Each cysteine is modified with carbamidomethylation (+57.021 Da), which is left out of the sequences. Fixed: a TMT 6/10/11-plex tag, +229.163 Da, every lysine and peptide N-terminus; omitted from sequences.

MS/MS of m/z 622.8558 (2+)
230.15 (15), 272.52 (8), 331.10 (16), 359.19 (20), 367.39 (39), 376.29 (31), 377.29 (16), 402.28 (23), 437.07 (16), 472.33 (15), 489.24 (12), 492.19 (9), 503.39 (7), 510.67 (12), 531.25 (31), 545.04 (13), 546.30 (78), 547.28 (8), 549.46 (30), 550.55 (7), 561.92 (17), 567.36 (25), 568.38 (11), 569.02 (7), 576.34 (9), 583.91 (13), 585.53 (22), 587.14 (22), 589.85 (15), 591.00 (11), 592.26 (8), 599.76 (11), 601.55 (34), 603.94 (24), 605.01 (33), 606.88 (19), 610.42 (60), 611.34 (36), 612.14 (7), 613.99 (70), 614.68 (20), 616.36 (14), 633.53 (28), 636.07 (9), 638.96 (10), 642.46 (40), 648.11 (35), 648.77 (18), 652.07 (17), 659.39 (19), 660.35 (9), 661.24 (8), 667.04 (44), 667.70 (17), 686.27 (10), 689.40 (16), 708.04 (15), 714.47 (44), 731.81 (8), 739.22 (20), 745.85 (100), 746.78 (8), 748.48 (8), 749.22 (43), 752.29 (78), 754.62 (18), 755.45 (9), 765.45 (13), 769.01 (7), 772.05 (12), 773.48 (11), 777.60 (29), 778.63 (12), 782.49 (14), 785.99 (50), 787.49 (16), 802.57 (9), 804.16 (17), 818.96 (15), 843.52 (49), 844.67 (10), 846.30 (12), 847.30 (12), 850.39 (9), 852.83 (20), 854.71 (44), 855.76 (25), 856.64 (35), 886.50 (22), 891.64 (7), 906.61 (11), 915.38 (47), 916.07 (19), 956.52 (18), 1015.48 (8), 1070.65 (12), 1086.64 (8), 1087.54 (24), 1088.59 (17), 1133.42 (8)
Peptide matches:
  ELIEELNR (prob. 0.99)
PTMs: only the fixed ones
Molecular formula: C51[13C]4H94N13[15N]O18
Cleavages seen: 7 of 7
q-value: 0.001
Source protein: Mastermind-like protein 1 (MAML1, Q92585)
Residues: 253-260
Peak identities: 359.19 = b1, 402.28 = y3, 472.33 = b2, 531.25 = y4, 567.36 = b3-H2O, 568.38 = b3-H2O M+1, 585.53 = b3, 613.99 = parent-H2O 2+, 714.47 = b4, 773.48 = y6, 843.52 = b5, 844.67 = b5 M+1, 886.50 = y7, 956.52 = b6, 1070.65 = b7

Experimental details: Material from Homo sapiens was analysed. Sample conditions: fraction: 17. Proteins were subjected to digestion with trypsin. The peptide ions were fragmented by CID; the mass spectrometer was Orbitrap Fusion Lumos. Low-resolution MS/MS; allow 0.5 m/z on fragment masses.